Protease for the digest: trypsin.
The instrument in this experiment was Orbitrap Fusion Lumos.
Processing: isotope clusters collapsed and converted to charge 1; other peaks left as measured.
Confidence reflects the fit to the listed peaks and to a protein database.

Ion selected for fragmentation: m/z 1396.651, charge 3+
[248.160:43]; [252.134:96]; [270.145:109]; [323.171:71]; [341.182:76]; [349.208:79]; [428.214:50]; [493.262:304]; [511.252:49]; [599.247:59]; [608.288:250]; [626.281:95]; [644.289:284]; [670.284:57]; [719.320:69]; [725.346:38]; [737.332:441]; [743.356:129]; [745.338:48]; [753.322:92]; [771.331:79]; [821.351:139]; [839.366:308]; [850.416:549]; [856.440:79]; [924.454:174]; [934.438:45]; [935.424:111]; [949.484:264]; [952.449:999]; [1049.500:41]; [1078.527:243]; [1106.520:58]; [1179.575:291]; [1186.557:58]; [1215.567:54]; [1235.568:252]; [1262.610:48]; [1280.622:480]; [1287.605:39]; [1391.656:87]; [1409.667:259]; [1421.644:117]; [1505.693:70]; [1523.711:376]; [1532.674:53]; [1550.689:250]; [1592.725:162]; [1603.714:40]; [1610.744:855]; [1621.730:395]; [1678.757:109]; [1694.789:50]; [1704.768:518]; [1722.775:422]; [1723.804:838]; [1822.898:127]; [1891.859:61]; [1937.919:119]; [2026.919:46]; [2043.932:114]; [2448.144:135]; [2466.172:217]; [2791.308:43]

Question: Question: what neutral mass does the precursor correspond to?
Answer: First m/z − 1.00728, then × 3: 4186.931 Da.

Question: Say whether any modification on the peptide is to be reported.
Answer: Modifications to report: none.

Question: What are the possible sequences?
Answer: DNTGNLSHIPGEWEATPATASTDVLSNETTEVIEDGSTTK
Match probability: 99%
Other contenders: none

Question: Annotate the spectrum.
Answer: b9+ at 952.449 | y15+ at 1610.744 | y8+ at 850.416 | b16-H2O+ at 1704.768 | y12+ at 1280.622 | y7+ at 737.332 | b16+ at 1722.775 | b15+ at 1621.730 | y14+ at 1523.711 | b8+ at 839.366 | y5+ at 493.262 | y11+ at 1179.575 | y9+ at 949.484 | y13+ at 1409.667 | b12+ at 1235.568 | b14+ at 1550.689 | y6+ at 608.288 | y10+ at 1078.527 | y24+ at 2466.172 | a9+ at 924.454 | y15-H2O+ at 1592.725 | b8-H2O+ at 821.351 | y17+ at 1822.898 | y18+ at 1937.919 | b13+ at 1421.644 | b9-NH3+ at 935.424 | internal ATP at 270.145 | internal ATP-H2O at 252.134 | y13-H2O+ at 1391.656 | y3+ at 349.208 | internal ATPA at 341.182 | y14-H2O+ at 1505.693 | y7-H2O+ at 719.320 | internal PGEWE at 599.247 | b11+ at 1106.520 | internal PGEWEA at 670.284 | b14-H2O+ at 1532.674 | a16+ at 1694.789 | internal PATAS at 428.214 | y12-H2O+ at 1262.610 | b9-H2O+ at 934.438 | y2+ at 248.160 | b10+ at 1049.500 | b15-H2O+ at 1603.714

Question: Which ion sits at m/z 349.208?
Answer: m/z 349.208 is identified as y3+, representing the last 3 residues (TTK), charge 1+.

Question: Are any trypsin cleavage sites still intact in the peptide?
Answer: It has none.

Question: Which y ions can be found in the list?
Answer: y2, y3, y5, y6, y7, y8, y9, y10, y11, y12, y13, y14, y15, y17, y18 and y24.